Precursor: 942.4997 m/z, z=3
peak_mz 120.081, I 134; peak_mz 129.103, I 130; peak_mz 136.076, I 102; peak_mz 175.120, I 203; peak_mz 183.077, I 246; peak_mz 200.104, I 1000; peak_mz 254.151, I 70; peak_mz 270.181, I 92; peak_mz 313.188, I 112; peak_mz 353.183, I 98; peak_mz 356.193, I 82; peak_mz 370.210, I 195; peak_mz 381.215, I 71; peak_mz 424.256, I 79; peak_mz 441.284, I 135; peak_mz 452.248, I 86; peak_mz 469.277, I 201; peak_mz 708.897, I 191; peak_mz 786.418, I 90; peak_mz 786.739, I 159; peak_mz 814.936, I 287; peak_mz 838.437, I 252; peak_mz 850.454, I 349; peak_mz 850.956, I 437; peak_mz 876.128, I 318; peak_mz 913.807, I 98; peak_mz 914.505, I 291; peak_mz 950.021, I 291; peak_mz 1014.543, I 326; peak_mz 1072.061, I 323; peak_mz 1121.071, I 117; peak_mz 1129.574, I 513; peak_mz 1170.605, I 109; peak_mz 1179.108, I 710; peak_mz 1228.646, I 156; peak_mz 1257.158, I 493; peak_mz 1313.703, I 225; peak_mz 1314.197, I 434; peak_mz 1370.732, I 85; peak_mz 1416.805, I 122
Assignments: 175.120: y1; 183.077: b2-NH3; 200.104: b2; 270.181: int. IGV; 313.188: b3; 353.183: b4-NH3; 370.210: b4; 441.284: a5; 452.248: b5-NH3; 469.277: b5; 708.897: y12++; 814.936: y14++; 838.437: y23+++; 850.454: y15++; 850.956: y15++ iso1; 876.128: y24+++; 914.505: y16++; 950.021: y17++; 1014.543: y18++; 1072.061: y19++; 1121.071: y20-NH3++; 1129.574: y20++; 1170.605: y21-NH3++; 1179.108: y21++; 1228.646: y22++; 1257.158: y23++; 1313.703: y24++; 1314.197: y24++ iso1
Putative IDs:
1. AQIGVVDDEAKAPDLMQIMEAVLGRR 0.99
Mods: none
Monoisotopic mass: 2824.4575 Da
Mass error: +7.0 ppm
Explained intensity: 87%
Neutral mass: 2824.477 Da
Stretches of unproven order: A1-Q2, P13-D14, L15-R25

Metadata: The sample is from Homo sapiens. The protease used was trypsin. Fragmentation | HCD.